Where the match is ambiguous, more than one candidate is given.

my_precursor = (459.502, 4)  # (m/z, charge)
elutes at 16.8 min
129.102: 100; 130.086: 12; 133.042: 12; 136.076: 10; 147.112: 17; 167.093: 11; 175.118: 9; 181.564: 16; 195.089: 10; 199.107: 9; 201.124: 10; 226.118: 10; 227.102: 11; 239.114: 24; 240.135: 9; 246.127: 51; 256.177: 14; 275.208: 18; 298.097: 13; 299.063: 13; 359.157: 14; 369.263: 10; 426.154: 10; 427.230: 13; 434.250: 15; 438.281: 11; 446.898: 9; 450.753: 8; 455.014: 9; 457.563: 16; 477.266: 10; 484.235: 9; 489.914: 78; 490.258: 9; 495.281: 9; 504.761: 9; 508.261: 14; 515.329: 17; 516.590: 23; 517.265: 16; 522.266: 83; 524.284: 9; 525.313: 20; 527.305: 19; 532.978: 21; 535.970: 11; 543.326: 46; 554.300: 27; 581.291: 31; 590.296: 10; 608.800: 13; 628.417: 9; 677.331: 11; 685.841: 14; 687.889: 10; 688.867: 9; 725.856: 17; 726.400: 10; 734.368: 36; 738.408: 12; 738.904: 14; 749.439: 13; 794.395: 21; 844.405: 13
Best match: RVISSIEQKTDTSDKK, probability 0.99
Elemental formula: C76H135N23O29
Calculated mass: 1833.9796 Da
Bonds covered: 8 of 15
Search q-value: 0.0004
Source protein: 14-3-3 protein theta (YWHAQ, P27348)
Protein's organism: Homo sapiens
Neutral mass: 1833.979 Da
Cleavage: one end was not made by the enzyme
Residues whose order the peaks leave open: R1-V2, E7-K9, T10-T12, S13-D14
Fragment ions: 147.112: y1, 275.208: y2, 477.266: y4, 794.395: y7, 590.296: y10^2, 256.177: b2, 369.263: b3, 543.326: b5, 129.102: y1-18, 130.086: y1-17, 517.265: y9-17^2, 581.291: y10-18^2, 438.281: b4-18, 525.313: b5-18, 515.329: a5

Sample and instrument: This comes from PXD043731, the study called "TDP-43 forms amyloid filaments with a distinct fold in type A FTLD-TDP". The material is from Homo sapiens. enzyme=chymotrypsin. Acquisition details: instrument Orbitrap Eclipse, fragmentation HCD.